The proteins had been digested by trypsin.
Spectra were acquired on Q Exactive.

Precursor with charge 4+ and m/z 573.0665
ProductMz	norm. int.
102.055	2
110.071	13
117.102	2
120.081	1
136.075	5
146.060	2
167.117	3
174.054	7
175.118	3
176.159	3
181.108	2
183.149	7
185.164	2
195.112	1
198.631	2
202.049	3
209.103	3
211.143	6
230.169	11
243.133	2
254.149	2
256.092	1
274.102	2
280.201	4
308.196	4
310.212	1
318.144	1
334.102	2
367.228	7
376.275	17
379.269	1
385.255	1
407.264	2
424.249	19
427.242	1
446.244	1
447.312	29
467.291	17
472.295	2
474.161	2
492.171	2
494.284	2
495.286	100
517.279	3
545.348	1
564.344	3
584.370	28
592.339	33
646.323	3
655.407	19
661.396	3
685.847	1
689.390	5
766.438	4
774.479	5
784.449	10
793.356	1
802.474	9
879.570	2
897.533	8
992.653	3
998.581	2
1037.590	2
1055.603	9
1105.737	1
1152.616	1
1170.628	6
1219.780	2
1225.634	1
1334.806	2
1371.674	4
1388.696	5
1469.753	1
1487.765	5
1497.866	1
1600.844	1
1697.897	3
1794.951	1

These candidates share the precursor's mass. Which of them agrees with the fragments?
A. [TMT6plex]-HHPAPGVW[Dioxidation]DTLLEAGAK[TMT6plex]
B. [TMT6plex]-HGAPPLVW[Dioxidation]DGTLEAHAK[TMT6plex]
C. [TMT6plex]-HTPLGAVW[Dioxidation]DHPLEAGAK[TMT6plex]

The answer is B. Matched b and y ions by option: 3 for A, 20 for B and 3 for C.

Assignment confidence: probable
Marked peaks: 376.275 -> y1+, 447.312 -> y2+, 584.370 -> y3+, 655.407 -> y4+, 784.449 -> y5+, 897.533 -> y6+, 998.581 -> y7+, 1055.603 -> y8+, 1170.628 -> y9+, 1388.696 -> y10+, 1487.765 -> y11+, 1600.844 -> y12+, 1697.897 -> y13+, 1794.951 -> y14+, 367.228 -> b1+, 424.249 -> b2+, 495.286 -> b3+, 592.339 -> b4+, 689.390 -> b5+, 802.474 -> b6+, 766.438 -> y5-H2O+, 1037.590 -> y8-H2O+, 1152.616 -> y9-H2O+, 1371.674 -> y10-NH3+, 685.847 -> y10-H2O++, 1469.753 -> y11-H2O+, 467.291 -> a3+, 564.344 -> a4+, 661.396 -> a5+, 774.479 -> a6+, 167.117 -> int PP-CO, 181.108 -> int AH-CO, 183.149 -> int PL-CO, 195.112 -> int PP, 209.103 -> int AH, 211.143 -> int PL, 243.133 -> int LE, 256.092 -> int DGT-H2O, 274.102 -> int DGT, 308.196 -> int PPL, 310.212 -> int PLV, 318.144 -> int VW[Dioxidation], 334.102 -> int W[Dioxidation]D, 407.264 -> int PPLV, 492.171 -> int W[Dioxidation]DGT, 102.055 -> imm. E, 110.071 -> imm. H, 230.169 -> whole tag